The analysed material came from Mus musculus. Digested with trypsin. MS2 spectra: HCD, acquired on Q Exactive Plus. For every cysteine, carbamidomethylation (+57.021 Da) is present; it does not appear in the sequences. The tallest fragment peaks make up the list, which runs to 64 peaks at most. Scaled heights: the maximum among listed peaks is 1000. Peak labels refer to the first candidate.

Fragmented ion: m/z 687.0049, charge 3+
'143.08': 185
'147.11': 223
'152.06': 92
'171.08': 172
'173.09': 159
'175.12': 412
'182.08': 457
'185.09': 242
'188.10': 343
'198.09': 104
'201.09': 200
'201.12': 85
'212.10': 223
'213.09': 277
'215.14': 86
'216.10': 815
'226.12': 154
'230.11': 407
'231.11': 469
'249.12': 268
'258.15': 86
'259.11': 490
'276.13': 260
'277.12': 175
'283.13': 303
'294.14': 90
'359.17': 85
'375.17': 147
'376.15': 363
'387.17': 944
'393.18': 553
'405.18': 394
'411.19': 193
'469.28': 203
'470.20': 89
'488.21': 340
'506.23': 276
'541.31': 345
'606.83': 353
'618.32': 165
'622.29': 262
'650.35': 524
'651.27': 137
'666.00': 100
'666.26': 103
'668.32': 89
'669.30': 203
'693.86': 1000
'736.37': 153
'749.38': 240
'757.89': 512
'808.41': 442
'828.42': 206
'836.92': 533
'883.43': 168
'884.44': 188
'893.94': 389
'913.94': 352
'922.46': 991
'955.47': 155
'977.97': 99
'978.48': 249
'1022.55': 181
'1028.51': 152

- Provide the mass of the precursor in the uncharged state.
  In daltons, 2057.993, from (m/z − 1.00728) × 3.

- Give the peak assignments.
  m/z 175.12: y1 +R
m/z 469.28: y8^2
m/z 541.31: y10^2 +GS
m/z 606.83: y11^2 +M
m/z 650.35: y12^2 +S
m/z 693.86: y13^2 +S
m/z 757.89: y14^2 +Q
m/z 808.41: y15^2 +T
m/z 836.92: y16^2 +G
m/z 893.94: y17^2 +N
m/z 922.46: y18^2 +G
m/z 216.10: b2 +NT
m/z 387.17: b4 +GN
m/z 749.38: y14-NH3^2
m/z 913.94: y18-NH3^2
m/z 198.09: b2-H2O
m/z 188.10: a2
m/z 185.09: SP internal
m/z 212.10: TQ-H2O internal
m/z 215.14: LT internal
m/z 230.11: TQ internal

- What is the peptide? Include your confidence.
  1) NTGNGTQSSMGSPLTRPTPR	99%

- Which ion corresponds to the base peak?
  Ion y13^2 is the peak at m/z 693.86: the last 13 residues (SSMGSPLTRPTPR), charge 2+.

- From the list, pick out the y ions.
  y1, y8, y10, y11, y12, y13, y14, y15, y16, y17 and y18.

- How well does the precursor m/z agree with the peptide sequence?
  Against the calculated m/z of 687.0044, the error is +0.8 ppm.